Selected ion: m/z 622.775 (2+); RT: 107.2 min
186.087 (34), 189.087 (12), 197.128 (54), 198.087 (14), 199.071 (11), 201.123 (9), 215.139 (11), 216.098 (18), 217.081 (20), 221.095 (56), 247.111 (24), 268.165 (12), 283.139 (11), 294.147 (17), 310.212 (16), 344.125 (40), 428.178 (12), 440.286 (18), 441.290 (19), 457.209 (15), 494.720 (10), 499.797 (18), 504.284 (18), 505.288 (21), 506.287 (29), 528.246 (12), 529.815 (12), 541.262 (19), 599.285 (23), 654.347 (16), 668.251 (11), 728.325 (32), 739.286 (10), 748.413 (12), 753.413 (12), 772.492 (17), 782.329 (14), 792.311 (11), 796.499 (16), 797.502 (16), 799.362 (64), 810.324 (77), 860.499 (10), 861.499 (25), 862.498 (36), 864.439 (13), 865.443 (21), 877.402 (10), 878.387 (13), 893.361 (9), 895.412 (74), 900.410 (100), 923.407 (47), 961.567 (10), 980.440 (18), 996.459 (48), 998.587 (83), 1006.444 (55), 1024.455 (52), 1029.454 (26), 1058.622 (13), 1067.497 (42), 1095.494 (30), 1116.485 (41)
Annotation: y2 +AM 221.095; y7 728.325; y8 +A 799.362; y9 +T 900.410; y10 +E 1029.454; y11 +S 1116.485; b3 +GAS 216.098; b7 668.251; b8 +A 739.286; b9 +A 810.324; b10 +I 923.407; b11 +T 1024.455; b12 +A 1095.494; b3-H2O 198.087; b5-H2O 428.178; b9-H2O 792.311; b11-H2O 1006.444; a9 782.329; a10 895.412; a11 996.459; a12 1067.497
Peptide: GASETAEAAITAM plus a sodium ion in place of a proton (+21.982 Da), site not determined - 0.90
Protein: Sulfur oxidation protein SoxZ (soxZ, Q8KDM8)
Protein positions: 89-101
Precursor neutral mass: 1243.535 Da

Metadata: Species of origin: Chlorobaculum tepidum TLS. Recorded for this sample: material: whole cell lysate; time: 40 hours post incubation. The protease here was trypsin. Dissociation method: HCD.